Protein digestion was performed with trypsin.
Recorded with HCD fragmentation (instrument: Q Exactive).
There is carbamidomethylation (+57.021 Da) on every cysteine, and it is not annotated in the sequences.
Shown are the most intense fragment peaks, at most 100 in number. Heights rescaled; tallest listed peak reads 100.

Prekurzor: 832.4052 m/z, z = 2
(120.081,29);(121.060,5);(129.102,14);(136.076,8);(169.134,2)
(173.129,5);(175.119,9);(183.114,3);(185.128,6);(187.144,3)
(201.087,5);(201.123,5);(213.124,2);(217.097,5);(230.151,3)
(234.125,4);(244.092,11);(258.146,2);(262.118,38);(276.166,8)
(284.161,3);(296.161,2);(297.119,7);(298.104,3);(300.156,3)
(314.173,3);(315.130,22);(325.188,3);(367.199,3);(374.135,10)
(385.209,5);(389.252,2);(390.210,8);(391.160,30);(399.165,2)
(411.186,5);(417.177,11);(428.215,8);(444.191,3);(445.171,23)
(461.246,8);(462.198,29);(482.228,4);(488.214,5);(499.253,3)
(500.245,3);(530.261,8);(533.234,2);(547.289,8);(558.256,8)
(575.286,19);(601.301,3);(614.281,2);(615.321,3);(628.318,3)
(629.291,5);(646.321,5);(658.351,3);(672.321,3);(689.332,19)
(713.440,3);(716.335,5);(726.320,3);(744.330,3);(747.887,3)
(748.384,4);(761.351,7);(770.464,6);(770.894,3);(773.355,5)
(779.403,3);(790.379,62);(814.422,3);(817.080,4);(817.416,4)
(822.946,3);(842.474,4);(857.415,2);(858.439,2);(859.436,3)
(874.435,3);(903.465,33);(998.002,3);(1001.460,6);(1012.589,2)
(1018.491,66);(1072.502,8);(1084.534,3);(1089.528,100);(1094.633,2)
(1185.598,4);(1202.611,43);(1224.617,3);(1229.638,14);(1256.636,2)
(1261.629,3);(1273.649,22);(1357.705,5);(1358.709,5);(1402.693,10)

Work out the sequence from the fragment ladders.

Converting the precursor at m/z 832.4052 (2+) to neutral mass gives 1662.796 Da.

y ladder from the C-terminus, baseline water + proton = 19.018:
y1 175.119: +156.101 = R
y2 276.166: +101.047 = T
y3 390.210: +114.044 = N
y4 461.246: +71.036 = A
y6 689.332: +228.086 = a gap (could be M + P, or N + N, in either order)
y7 790.379: +101.047 = T
y8 903.465: +113.086 = L/I
y9 1018.491: +115.026 = D
y11 1202.611: +184.120 = a gap (could be A + L/I, in either order)
y12 1273.649: +71.038 = A
y13 1402.693: +129.044 = E
Difference between MH+ and the last y ion: 261.11 = a gap (could be F + N, in either order)

b series, read from the N-terminus, starting from a proton (1.007):
b2 262.118: +261.111 = a gap (could be F + N, in either order)
b3 391.160: +129.042 = E
b4 462.198: +71.038 = A
b5 575.286: +113.088 = L/I
b6 646.321: +71.035 = A
b7 761.351: +115.030 = D
b8 874.435: +113.084 = L/I
b10 1089.528: +215.093 = a gap (could be N + T, or Q + S, in either order)

Between the cleavages of b 1089.528 and y 689.332, by the precursor mass: 114.05 = N
Between the cleavages of b 1089.528 and y 461.246, by the precursor mass: 114.04 = N

Result: {261.111}EALADLTNNANTR, incomplete where a mass is shown. L is written for L/I.

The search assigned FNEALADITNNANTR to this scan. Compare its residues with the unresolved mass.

FN accounts for the 261.111 gap (calc. 261.111).
Calculated mass 1662.796 Da; observed 1662.796 Da.

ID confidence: very high
Fragment matches: [(120.081, "immonium F"), (175.119, "y1"), (185.128, "int. AL"), (201.087, "int. EA"), (234.125, "a2"), (244.092, "int. NE"), (262.118, "b2"), (276.166, "y2"), (296.161, "int. EAL-H2O"), (297.119, "int. NEA-H2O"), (300.156, "int. LAD"), (314.173, "int. EAL"), (315.130, "int. NEA"), (374.135, "b3-NH3"), (385.209, "int. EALA"), (390.210, "y3"), (391.160, "b3"), (428.215, "int. NEAL"), (444.191, "b4-H2O"), (445.171, "b4-NH3"), (461.246, "y4"), (462.198, "b4"), (547.289, "a5"), (558.256, "b5-NH3"), (575.286, "b5"), (629.291, "b6-NH3"), (646.321, "b6"), (689.332, "y6"), (761.351, "b7"), (773.355, "y7-NH3"), (790.379, "y7"), (874.435, "b8"), (903.465, "y8"), (1001.460, "y9-NH3"), (1018.491, "y9"), (1072.502, "b10-NH3"), (1089.528, "b10"), (1202.611, "y11"), (1273.649, "y12"), (1402.693, "y13")]